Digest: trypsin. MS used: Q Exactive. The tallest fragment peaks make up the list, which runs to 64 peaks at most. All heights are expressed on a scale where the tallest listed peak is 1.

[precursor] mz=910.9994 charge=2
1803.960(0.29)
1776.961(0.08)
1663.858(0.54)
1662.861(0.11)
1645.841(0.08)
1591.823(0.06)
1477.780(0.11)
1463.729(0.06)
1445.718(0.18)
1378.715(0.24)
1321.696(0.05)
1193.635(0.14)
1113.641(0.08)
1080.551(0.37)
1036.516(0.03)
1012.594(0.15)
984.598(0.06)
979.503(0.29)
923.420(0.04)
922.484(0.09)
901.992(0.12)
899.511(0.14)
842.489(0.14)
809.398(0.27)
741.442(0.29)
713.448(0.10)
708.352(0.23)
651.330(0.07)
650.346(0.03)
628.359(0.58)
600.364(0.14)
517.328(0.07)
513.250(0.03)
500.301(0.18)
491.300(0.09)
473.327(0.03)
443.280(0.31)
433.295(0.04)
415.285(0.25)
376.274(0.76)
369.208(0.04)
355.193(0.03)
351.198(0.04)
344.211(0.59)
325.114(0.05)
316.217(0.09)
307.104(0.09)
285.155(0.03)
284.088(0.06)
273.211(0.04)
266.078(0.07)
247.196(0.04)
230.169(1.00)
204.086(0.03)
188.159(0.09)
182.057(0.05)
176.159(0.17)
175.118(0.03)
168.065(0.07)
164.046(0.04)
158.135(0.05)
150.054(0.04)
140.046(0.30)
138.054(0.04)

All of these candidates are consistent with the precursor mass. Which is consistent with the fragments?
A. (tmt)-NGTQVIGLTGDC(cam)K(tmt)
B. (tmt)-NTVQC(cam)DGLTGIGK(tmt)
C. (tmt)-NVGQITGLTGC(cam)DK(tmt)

Final answer: C, (tmt)-NVGQITGLTGC(cam)DK(tmt).

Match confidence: 0.99
Peak assignments: 376.274 y1 | 491.300 y2 | 651.330 y3 | 708.352 y4 | 809.398 y5 | 922.484 y6 | 979.503 y7 | 1080.551 y8 | 1193.635 y9 | 1321.696 y10 | 1378.715 y11 | 1477.780 y12 | 344.211 b1 | 443.280 b2 | 500.301 b3 | 628.359 b4 | 741.442 b5 | 842.489 b6 | 899.511 b7 | 1012.594 b8 | 1113.641 b9 | 1445.718 b12 | 316.217 a1 | 415.285 a2 | 600.364 a4 | 713.448 a5 | 984.598 a8 | 901.992 parent-H2O^2+ | 285.155 int. VGQ | 230.169 tag ion